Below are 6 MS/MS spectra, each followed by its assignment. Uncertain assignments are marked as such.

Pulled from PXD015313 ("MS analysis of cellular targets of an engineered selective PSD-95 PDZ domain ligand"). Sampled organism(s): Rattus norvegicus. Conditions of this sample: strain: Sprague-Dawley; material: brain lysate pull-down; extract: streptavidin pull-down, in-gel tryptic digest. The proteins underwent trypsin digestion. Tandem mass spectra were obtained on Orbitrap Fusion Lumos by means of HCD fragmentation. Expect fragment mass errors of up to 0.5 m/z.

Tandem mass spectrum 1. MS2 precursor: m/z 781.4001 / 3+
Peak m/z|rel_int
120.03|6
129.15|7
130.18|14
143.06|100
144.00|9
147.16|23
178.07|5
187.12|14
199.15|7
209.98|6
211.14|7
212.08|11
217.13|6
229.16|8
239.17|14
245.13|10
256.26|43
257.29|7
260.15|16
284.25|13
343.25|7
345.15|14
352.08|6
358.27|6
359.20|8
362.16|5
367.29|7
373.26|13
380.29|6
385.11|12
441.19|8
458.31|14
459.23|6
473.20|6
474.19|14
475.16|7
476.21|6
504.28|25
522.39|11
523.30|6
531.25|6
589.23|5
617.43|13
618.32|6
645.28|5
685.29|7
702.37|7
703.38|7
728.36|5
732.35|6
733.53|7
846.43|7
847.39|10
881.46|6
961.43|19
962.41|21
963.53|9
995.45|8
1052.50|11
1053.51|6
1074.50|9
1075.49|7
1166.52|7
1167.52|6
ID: (+57.02)-AKPHENFNSDSLVNDIMLLK, probability 0.50; AKPH(+57.02)ENFNSDSLVNDIMLLK, probability 0.10; AK(+57.02)PHENFNSDSLVNDIMLLK, probability 0.10
Positional isomers that this scan does not fully resolve.
Peak identities for the leading candidate:
120.03 imm F
147.16 y1
187.12 y3 2+
229.16 a2
239.17 b2-H2O
260.15 y2
373.26 y3
441.19 b7 2+
474.19 b4-NH3
504.28 y4
617.43 y5
618.32 y5 isotope
732.35 y6
846.43 y7
881.46 b7
995.45 b8

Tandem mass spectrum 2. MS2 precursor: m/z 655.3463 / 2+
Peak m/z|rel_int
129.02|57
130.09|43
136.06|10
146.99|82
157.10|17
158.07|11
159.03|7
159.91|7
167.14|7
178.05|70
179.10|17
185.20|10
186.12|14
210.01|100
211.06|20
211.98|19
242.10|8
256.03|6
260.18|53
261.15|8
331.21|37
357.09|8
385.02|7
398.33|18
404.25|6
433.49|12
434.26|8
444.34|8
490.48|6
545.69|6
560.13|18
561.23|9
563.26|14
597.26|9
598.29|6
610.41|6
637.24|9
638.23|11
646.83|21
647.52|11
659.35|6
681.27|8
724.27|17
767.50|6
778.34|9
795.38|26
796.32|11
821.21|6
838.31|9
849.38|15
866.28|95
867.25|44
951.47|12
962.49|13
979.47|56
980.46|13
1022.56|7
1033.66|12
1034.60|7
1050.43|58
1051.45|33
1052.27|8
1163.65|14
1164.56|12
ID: NASH(+57.02)EQAAIALK, probability 0.60; NASHE(+57.02)QAAIALK, probability 0.05
Positional isomers that this scan does not fully resolve.
Peak identities for the leading candidate:
129.02 y1-H2O
146.99 y1
186.12 b2
242.10 y2-H2O
256.03 b3-NH3
260.18 y2
331.21 y3
398.33 b7 2+
444.34 y4
563.26 y10 2+
724.27 b6
778.34 b7-NH3
795.38 b7
796.32 b7 isotope
849.38 b8-NH3
866.28 b8
867.25 b8 isotope
951.47 a9
962.49 b9-NH3
979.47 b9
980.46 b9 isotope
1022.56 a10
1050.43 b10
1051.45 b10 isotope
1163.65 b11
1164.56 b11 isotope

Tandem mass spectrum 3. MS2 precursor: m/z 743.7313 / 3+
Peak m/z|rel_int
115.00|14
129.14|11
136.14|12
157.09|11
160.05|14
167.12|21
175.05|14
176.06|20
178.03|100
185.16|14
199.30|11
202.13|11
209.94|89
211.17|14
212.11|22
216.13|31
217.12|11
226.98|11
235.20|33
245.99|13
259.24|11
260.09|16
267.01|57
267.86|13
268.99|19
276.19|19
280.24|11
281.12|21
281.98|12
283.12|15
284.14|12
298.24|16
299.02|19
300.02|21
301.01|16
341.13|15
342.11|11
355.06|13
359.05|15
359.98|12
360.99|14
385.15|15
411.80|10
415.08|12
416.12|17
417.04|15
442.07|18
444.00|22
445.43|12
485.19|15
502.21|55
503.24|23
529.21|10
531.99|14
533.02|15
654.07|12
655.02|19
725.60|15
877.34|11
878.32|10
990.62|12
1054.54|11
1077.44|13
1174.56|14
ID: RNQKVVEEAPSIFLDPETR at M+1, probability 0.99
Peak identities:
129.14 a1
136.14 b2 2+
157.09 y1-H2O
175.05 y1
259.24 y2-NH3
276.19 y2
485.19 y4-NH3
502.21 y4
503.24 y4 isotope
725.60 b6
877.34 y7
990.62 y8
1054.54 b9
1077.44 y9
1174.56 y10

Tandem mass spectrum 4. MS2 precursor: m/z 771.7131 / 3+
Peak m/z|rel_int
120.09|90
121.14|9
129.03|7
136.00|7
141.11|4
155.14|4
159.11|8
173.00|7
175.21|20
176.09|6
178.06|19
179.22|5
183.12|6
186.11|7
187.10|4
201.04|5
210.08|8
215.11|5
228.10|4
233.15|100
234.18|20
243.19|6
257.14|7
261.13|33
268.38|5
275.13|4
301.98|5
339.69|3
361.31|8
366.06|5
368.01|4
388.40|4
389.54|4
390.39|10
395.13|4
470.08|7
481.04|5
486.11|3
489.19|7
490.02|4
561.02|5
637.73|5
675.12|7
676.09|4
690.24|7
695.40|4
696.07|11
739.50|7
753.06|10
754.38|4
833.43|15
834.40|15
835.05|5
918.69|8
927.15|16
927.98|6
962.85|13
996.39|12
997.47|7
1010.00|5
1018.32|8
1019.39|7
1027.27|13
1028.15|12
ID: FIEAGQYNSH(+57.02)LYGTSVQSVR, probability 0.70
Peak identities:
120.09 imm F
136.00 imm Y
175.21 y1
233.15 a2
243.19 b2-H2O
261.13 b2
361.31 y3
390.39 b3
489.19 y4
696.07 y12 2+
753.06 y13 2+
833.43 y8
834.40 y14 2+
927.15 y16 2+
962.85 y17 2+
996.39 y9
997.47 y9 isotope
1027.27 y18 2+

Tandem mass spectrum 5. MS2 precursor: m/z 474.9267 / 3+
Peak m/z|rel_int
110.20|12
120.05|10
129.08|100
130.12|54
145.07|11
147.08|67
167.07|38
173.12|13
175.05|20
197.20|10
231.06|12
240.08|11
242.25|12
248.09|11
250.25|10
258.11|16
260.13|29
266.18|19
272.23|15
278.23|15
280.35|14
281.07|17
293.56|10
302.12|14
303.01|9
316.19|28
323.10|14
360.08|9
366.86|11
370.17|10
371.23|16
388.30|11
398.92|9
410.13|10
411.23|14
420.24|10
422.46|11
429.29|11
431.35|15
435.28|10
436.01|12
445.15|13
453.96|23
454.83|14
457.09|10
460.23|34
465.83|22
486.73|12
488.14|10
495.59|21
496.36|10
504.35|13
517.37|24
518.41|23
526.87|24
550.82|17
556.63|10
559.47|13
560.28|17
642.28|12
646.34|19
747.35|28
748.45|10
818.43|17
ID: HKPK(+114.03)ATEEQLK, probability 0.90
Peak identities:
129.08 y1-H2O
147.08 y1
260.13 y2
266.18 b2
371.23 y3-NH3
388.30 y3
453.96 b7 2+
517.37 y4
646.34 y5
747.35 y6
748.45 y6 isotope
818.43 y7

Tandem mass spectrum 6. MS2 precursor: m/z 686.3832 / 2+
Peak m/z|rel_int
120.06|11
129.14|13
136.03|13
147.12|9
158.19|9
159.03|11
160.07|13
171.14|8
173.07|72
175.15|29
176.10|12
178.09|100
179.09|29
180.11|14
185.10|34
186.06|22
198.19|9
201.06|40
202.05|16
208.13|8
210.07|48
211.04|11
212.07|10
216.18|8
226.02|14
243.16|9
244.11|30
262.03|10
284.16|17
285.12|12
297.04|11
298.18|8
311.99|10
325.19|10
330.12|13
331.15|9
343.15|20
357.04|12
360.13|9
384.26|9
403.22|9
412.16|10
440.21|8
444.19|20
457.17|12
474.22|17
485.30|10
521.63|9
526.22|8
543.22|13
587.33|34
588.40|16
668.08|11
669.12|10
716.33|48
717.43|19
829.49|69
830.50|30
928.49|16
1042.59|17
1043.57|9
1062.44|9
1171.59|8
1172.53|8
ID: SLENVLEINK(+57.02)R, probability 0.90
Peak identities:
173.07 a2
175.15 y1
201.06 b2
330.12 b3
343.15 y2-NH3
360.13 y2
444.19 b4
474.22 y3
526.22 b5-NH3
543.22 b5
587.33 y4
588.40 y4 isotope
716.33 y5
717.43 y5 isotope
829.49 y6
830.50 y6 isotope
928.49 y7
1042.59 y8
1043.57 y8 isotope
1171.59 y9